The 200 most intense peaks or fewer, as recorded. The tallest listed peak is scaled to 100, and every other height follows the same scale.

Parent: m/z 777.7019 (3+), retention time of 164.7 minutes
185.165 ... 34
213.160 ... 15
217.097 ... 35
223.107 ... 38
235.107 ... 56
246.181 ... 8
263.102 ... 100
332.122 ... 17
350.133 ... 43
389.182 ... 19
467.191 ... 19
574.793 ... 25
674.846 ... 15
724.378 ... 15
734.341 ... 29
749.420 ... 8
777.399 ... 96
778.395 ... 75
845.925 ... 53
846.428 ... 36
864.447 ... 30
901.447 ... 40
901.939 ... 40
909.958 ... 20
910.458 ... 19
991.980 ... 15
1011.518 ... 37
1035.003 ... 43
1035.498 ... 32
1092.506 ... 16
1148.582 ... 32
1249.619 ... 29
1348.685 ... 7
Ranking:
1) FDSYQNEVVTHFN(+0.98)STAMLVK, 98%
Modified residues: deamidation on N13 | Formula: C104H155N25O34S | Calculated mass: 2330.0889 Da | Error: -2.2 ppm | Intensity explained: 69% | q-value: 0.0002 | Protein match: Z-ring associated protein G (PP_1309, Q88NA3) | Measured neutral mass: 2330.084 Da | Order not shown by the fragments: N6-E7, S14-L18, V19-K20
Fragment assignments: 185.165 internal LV-CO; 213.160 internal LV; 235.107 a2; 246.181 y2; 263.102 b2; 332.122 b3-H2O; 350.133 b3; 574.793 y10++; 674.846 y12++; 724.378 y13++; 734.341 b12++; 749.420 y7; 845.925 y15++; 846.428 y15++ isotope; 864.447 y8; 901.447 y16-NH3++; 909.958 y16++; 910.458 y16++ isotope; 1011.518 y9; 1035.003 y18++; 1035.498 y18++ isotope; 1092.506 y19++; 1148.582 y10; 1249.619 y11; 1348.685 y12

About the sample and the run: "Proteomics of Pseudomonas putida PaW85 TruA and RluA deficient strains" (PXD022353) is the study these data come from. The sample comes from Pseudomonas putida KT2440. The sample was digested using trypsin. Acquired on LTQ Orbitrap XL.